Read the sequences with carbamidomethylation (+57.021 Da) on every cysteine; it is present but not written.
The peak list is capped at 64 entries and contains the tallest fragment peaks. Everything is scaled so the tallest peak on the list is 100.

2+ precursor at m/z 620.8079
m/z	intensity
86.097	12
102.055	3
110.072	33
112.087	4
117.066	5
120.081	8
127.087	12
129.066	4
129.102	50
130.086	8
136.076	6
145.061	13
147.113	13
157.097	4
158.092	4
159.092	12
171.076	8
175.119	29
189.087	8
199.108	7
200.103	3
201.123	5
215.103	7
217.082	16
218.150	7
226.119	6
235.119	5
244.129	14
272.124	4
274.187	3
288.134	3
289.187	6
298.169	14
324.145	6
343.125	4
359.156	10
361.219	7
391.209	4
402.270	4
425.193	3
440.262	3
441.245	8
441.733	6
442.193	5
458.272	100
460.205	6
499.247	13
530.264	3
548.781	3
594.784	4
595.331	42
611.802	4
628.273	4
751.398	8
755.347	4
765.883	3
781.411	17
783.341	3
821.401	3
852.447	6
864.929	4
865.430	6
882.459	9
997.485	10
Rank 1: SGVDTWHPSVR (high, 99%)
Modified residues: none
Molecular formula: C54H81N17O17
Theoretical neutral mass: 1239.5996 Da
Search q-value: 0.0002
Measured neutral mass: 1239.601 Da
Stretches of unproven order: S1-G2
Fragment annotation: 458.272 y4+, 129.102 internal GV-CO, 595.331 y5+, 110.072 imm H, 175.119 y1+, 781.411 y6+, 217.082 internal DT, 244.129 b3+, 298.169 y5++, 145.061 b2+, 499.247 y8++, 159.092 imm W, 359.156 b4+, 997.485 y8+, 882.459 y7+, 189.087 internal DT-CO, 441.245 y4-NH3+, 215.103 internal VD, 361.219 y3+, 865.430 y7-NH3+, 441.733 y7++, 226.119 b3-H2O+, 460.205 b5+, 324.145 internal WH, 235.119 internal HP, 117.066 a2+, 442.193 b5-H2O+, 628.273 b6-H2O+, 157.097 internal GV, 755.347 a7+, 391.209 y6++, 611.802 precursor-H2O++, 272.124 internal GVD, 112.087 imm R-NH3, 158.092 y1-NH3+, 783.341 b7+, 440.262 y4-H2O+, 548.781 y9++, 274.187 y2+, 288.134 internal TW, 425.193 internal TWH

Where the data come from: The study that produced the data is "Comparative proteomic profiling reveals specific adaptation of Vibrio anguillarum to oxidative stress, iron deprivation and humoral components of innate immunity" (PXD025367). Sample from Vibrio anguillarum. The study examines how the fish pathogen Vibrio anguillarum adapts its proteome to conditions mimicking vibriosis: growth phase, oxidative stress, iron limitation and exposure to salmon serum (complement). Cell pellets and secretomes were profiled by label-free proteomics. Digest: trypsin. Tandem mass spectra were obtained on Q Exactive by means of HCD fragmentation.